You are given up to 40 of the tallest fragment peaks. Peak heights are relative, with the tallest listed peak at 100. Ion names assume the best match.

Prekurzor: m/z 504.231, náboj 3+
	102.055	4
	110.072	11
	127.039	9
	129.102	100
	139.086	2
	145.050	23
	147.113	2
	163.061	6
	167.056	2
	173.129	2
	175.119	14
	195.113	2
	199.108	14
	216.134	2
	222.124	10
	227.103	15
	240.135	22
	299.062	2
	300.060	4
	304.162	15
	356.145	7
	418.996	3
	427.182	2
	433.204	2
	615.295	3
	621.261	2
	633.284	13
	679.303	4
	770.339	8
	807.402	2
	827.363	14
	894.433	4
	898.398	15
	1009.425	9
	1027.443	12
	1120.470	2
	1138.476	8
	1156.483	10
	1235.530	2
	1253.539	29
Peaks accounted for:
- 175.119: y_1
- 304.162: y_2
- 433.204: y_3
- 633.284: y_5
- 770.339: y_6
- 827.363: y_7
- 898.398: y_8
- 1027.443: y_9
- 1156.483: y_10
- 1253.539: y_11
- 1009.425: y_9-18
- 1138.476: y_10-18
- 1235.530: y_11-18
- 240.135: b_2-18
- 102.055: a_1
- 199.108: PE-28 internal
- 227.103: PE internal
- 356.145: PEE internal
- 427.182: PEEA internal
- 621.261: PEEAGH internal
- 110.072: immonium H
Top candidate: EKPEEAGHEAEER, 99%
Modifications: none; Calculated monoisotopic mass: 1509.6696 Da; Taxon: Homo sapiens; Precursor neutral mass: 1509.671 Da; Order not fixed by the main ion series: E1-K2, E9-A10

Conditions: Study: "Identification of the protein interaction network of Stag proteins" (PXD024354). The sample is from Homo sapiens. The study maps chromatin-bound STAG1 (SA1) interaction partners in HCT116 cells with and without acute auxin-induced RAD21 (cohesin) degradation. SA1 immunoprecipitations from untreated, auxin-treated, control siRNA and SA1 siRNA cells, plus IgG mock pulldowns, were compared by label-free quantification in three biological replicates. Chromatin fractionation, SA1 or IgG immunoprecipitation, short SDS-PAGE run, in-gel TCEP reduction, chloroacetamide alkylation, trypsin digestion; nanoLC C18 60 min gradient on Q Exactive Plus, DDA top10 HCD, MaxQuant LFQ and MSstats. Conditions of this sample: strain: HCT116 RAD21-mAID-mClover OsTIR1; material: chromatin-bound protein immunoprecipitate. Digestion protease: trypsin. Fragment peaks have been charge-reduced to 1+ wherever their charge could be determined.